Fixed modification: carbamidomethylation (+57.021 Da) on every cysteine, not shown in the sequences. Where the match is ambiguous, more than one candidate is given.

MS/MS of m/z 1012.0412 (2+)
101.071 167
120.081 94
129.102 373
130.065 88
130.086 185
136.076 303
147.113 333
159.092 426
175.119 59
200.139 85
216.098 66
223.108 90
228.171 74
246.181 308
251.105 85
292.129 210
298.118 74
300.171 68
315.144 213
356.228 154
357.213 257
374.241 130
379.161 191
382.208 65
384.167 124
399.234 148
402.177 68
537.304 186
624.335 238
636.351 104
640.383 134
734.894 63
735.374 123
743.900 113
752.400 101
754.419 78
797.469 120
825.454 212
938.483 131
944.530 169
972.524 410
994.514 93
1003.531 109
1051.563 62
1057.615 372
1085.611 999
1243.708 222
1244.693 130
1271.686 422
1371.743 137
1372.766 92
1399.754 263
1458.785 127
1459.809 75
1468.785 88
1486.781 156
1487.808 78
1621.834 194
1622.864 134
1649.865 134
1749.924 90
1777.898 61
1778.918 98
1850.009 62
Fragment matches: 147.113 = y1 +K | 246.181 = y2 +V | 374.241 = y3 +Q | 537.304 = y4 +Y | 624.335 = y5 +S | 752.400 = y6 +Q | 938.483 = y7 +W | 1051.563 = y8 +L | 399.234 = b3 +IER | 640.383 = b5 +IQ | 754.419 = b6 +N | 825.454 = b7 +A | 972.524 = b8 +F | 1085.611 = b9 +L | 1271.686 = b10 +W | 636.351 = b10(2+) | 1399.754 = b11 +Q | 1486.781 = b12 +S | 743.900 = b12(2+) | 1649.865 = b13 +Y | 1777.898 = b14 +Q | 129.102 = y1-H2O | 130.086 = y1-NH3 | 228.171 = y2-H2O | 356.228 = y3-H2O | 357.213 = y3-NH3 | 735.374 = y6-NH3 | 382.208 = b3-NH3 | 1468.785 = b12-H2O | 734.894 = b12-H2O(2+) | 797.469 = a7 | 944.530 = a8 | 1057.615 = a9 | 1458.785 = a12 | 1003.531 = prec-NH3(2+) | 216.098 = internal-QS | 223.108 = internal-SY-CO | 251.105 = internal-SY | 292.129 = internal-YQ | 300.171 = internal-LW | 315.144 = internal-WQ | 379.161 = internal-QSY | 384.167 = internal-WQS-H2O | 402.177 = internal-WQS | 101.071 = immonium Q | 120.081 = immonium F | 136.076 = immonium Y | 159.092 = immonium W
Shortlist:
#1 IERIQNAFLWQSYQVK (0.99)
Formula: C94H143N25O25
Error: -0.4 ppm
Matched intensity: 84%
Measured neutral mass: 2022.068 Da
Residues whose order the peaks leave open: I1-R3, I4-Q5

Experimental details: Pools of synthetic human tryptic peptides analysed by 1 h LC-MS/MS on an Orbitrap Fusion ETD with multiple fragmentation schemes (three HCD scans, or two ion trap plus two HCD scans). The sample: run type: standard. The fragments were produced by HCD. Sample: chemically synthesised peptides.